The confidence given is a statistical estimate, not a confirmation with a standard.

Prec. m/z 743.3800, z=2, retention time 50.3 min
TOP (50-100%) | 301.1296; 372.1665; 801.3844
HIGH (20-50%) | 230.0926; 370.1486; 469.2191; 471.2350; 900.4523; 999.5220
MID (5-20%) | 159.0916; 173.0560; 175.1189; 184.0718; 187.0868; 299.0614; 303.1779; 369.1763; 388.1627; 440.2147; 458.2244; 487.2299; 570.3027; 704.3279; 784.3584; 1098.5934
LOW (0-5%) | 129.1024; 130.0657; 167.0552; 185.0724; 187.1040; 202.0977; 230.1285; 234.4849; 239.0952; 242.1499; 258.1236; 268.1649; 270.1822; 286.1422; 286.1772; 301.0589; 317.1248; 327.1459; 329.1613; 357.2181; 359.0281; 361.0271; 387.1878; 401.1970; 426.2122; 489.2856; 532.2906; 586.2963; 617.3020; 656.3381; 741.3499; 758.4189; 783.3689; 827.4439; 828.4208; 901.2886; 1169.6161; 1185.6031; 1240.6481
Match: [Carbamyl]-WASVVVPSGQEQR
Posterior probability: 90%
Elemental formula: C64H100N20O21
Calculated monoisotopic mass: 1484.7372 Da
Backbone bonds with an ion: 10 of 12
Observed mass: 1484.745 Da
Stretches of unproven order: G9-E11
Fragment assignments:
159.09  imm W
175.12  y1
202.10  a1
230.09  b1
268.16  internal-SVV-18
286.18  internal-SVV
301.13  b2
303.18  y2
370.15  b3-18
388.16  b3
401.20  y7(2+)
469.22  b4-18
487.23  b4
586.30  b5
617.30  y5
704.33  y6
783.37  y7-18
784.36  y7-17
801.38  y7
900.45  y8
999.52  y9
1098.59  y10

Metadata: Sample source (organism): Homo sapiens. The peptide ions were fragmented by HCD.